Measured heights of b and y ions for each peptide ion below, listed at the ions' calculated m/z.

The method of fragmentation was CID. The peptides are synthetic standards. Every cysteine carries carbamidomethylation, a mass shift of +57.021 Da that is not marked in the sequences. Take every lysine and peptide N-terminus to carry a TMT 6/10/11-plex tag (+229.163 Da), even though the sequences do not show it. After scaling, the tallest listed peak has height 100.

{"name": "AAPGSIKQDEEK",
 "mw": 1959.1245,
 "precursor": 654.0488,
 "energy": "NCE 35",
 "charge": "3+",
 "peaks": [[301.207,22,"b1"],[372.244,26,"b2"],[375.198,1,"y4(2+)"],[376.276,14,"y1"],[469.297,1,"b3"],[505.318,14,"y2"],[526.319,3,"b4"],[542.350,15,"b7(2+)"],[606.379,14,"b8(2+)"],[613.351,7,"b5"],[617.856,13,"y6(2+)"],[634.361,50,"y3"],[663.893,55,"b9(2+)"],[674.398,4,"y7(2+)"],[717.914,9,"y8(2+)"],[726.435,5,"b6"],[728.414,11,"b10(2+)"],[746.425,8,"y9(2+)"],[749.388,11,"y4"],[792.935,20,"b11(2+)"],[794.951,100,"y10(2+)"],[830.470,33,"y11(2+)"],[877.446,6,"y5"],[1234.704,2,"y6"],[1326.778,1,"b9"],[1434.820,2,"y8"]]}

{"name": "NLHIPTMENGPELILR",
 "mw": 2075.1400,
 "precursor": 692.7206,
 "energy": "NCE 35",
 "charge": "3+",
 "peaks": [[288.203,5,"y2"],[297.682,16,"b3(2+)"],[344.213,4,"b1"],[354.224,15,"b4(2+)"],[370.737,2,"y6(2+)"],[401.287,6,"y3"],[402.750,3,"b5(2+)"],[453.274,9,"b6(2+)"],[456.269,3,"y8(2+)"],[457.297,12,"b2"],[514.371,7,"y4"],[520.790,1,"y9(2+)"],[583.315,39,"b8(2+)"],[586.311,5,"y10(2+)"],[594.356,51,"b3"],[636.834,5,"y11(2+)"],[640.337,38,"b9(2+)"],[643.414,4,"y5"],[668.848,11,"b10(2+)"],[685.361,18,"y12(2+)"],[707.440,100,"b4"],[717.374,3,"b11(2+)"],[740.466,19,"y6"],[741.903,15,"y13(2+)"],[781.895,5,"b12(2+)"],[797.488,26,"y7"],[804.493,2,"b5"],[810.432,2,"y14(2+)"],[838.437,7,"b13(2+)"],[866.974,3,"y15(2+)"],[894.979,5,"b14(2+)"],[905.541,2,"b6"],[911.531,24,"y8"],[951.521,8,"b15(2+)"],[1036.581,1,"b7"],[1040.573,13,"y9"],[1171.614,8,"y10"],[1272.662,3,"y11"],[1369.714,13,"y12"]]}

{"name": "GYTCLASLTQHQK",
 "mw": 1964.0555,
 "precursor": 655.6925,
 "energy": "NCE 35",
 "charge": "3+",
 "peaks": [[252.671,2,"y2(2+)"],[287.192,6,"b1"],[321.200,29,"y3(2+)"],[376.276,75,"y1"],[385.230,2,"y4(2+)"],[435.753,12,"y5(2+)"],[450.255,8,"b2"],[492.295,12,"y6(2+)"],[504.334,71,"y2"],[535.811,16,"y7(2+)"],[551.303,8,"b3"],[571.330,29,"y8(2+)"],[627.872,78,"y9(2+)"],[641.393,100,"y3"],[711.333,27,"b4"],[731.372,33,"b11(2+)"],[758.411,10,"y11(2+)"],[769.452,20,"y4"],[795.401,59,"b12(2+)"],[824.417,16,"b5"],[839.943,8,"y12(2+)"],[870.500,29,"y5"],[895.455,55,"b6"],[982.487,20,"b7"],[983.584,12,"y6"],[1070.616,4,"y7"],[1095.571,8,"b8"],[1141.653,2,"y8"],[1196.618,12,"b9"],[1324.677,8,"b10"]]}

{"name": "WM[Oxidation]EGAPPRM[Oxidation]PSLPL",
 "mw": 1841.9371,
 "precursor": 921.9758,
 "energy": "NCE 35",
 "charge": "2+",
 "peaks": [[692.328,17,"b3"],[807.902,100,"b12(2+)"],[820.386,50,"b5"],[856.429,17,"b13(2+)"],[1023.566,33,"y9"]]}

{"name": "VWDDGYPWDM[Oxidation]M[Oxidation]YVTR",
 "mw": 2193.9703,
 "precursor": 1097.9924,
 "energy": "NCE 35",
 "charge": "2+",
 "peaks": [[329.239,4,"b1"],[515.318,7,"b2"],[538.298,2,"y4"],[630.345,57,"b3"],[745.372,100,"b4"],[802.393,8,"b5"],[832.369,25,"y6"],[933.877,1,"y14(2+)"],[947.396,4,"y7"],[965.457,58,"b6"],[1062.509,1,"b7"],[1230.528,24,"y9"],[1248.589,5,"b8"],[1363.616,68,"b9"],[1393.592,1,"y10"],[1450.613,37,"y11"],[1510.651,1,"b10"],[1565.640,16,"y12"],[1680.667,2,"y13"],[1820.750,1,"b12"],[1866.746,5,"y14"]]}

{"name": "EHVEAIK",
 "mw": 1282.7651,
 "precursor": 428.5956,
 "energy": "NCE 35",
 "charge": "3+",
 "peaks": [[245.184,4,"y2(2+)"],[248.639,12,"b2(2+)"],[280.702,2,"y3(2+)"],[298.174,23,"b3(2+)"],[345.223,2,"y4(2+)"],[359.213,3,"b1"],[362.695,71,"b4(2+)"],[376.276,61,"y1"],[394.758,7,"y5(2+)"],[398.214,100,"b5(2+)"],[454.756,7,"b6(2+)"],[463.287,2,"y6(2+)"],[489.360,33,"y2"],[496.272,48,"b2"],[560.397,49,"y3"],[595.340,16,"b3"],[689.440,20,"y4"],[724.383,2,"b4"],[795.420,3,"b5"]]}

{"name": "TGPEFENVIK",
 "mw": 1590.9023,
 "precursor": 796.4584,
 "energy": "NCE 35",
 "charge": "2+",
 "peaks": [[331.218,26,"b1"],[376.276,100,"y1"],[388.239,24,"b2"],[485.292,3,"b3"],[489.360,63,"y2"],[588.428,25,"y3"],[602.842,2,"y8(2+)"],[614.335,70,"b4"],[702.471,60,"y4"],[761.403,29,"b5"],[831.514,34,"y5"],[890.446,65,"b6"],[978.582,82,"y6"],[1004.489,46,"b7"],[1103.557,89,"b8"],[1107.625,5,"y7"],[1204.677,50,"y8"],[1216.641,86,"b9"],[1261.699,72,"y9"]]}

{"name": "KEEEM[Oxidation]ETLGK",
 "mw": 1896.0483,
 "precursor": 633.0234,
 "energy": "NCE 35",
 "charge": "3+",
 "peaks": [[188.642,1,"y1(2+)"],[273.694,1,"y3(2+)"],[294.218,3,"b1(2+)"],[358.739,24,"b2(2+)"],[376.276,20,"y1"],[388.739,2,"y5(2+)"],[423.260,34,"b3(2+)"],[433.297,100,"y2"],[462.257,2,"y6(2+)"],[487.782,51,"b4(2+)"],[526.778,7,"y7(2+)"],[546.381,51,"y3"],[561.299,24,"b5(2+)"],[587.428,12,"b1"],[591.300,3,"y8(2+)"],[625.821,21,"b6(2+)"],[647.429,43,"y4"],[655.821,3,"y9(2+)"],[676.344,54,"b7(2+)"],[716.471,3,"b2"],[732.886,31,"b8(2+)"],[761.397,10,"b9(2+)"],[776.472,18,"y5"],[845.513,3,"b3"],[923.507,8,"y6"],[974.556,5,"b4"],[1052.550,6,"y7"],[1181.592,3,"y8"]]}

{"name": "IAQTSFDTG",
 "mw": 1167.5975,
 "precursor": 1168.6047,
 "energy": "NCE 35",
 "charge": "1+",
 "peaks": [[343.254,14,"b1"],[414.291,30,"b2"],[526.214,2,"y5"],[542.350,65,"b3"],[627.262,3,"y6"],[643.398,51,"b4"],[730.430,41,"b5"],[826.358,2,"y8"],[877.498,20,"b6"],[992.525,100,"b7"],[1093.573,8,"b8"]]}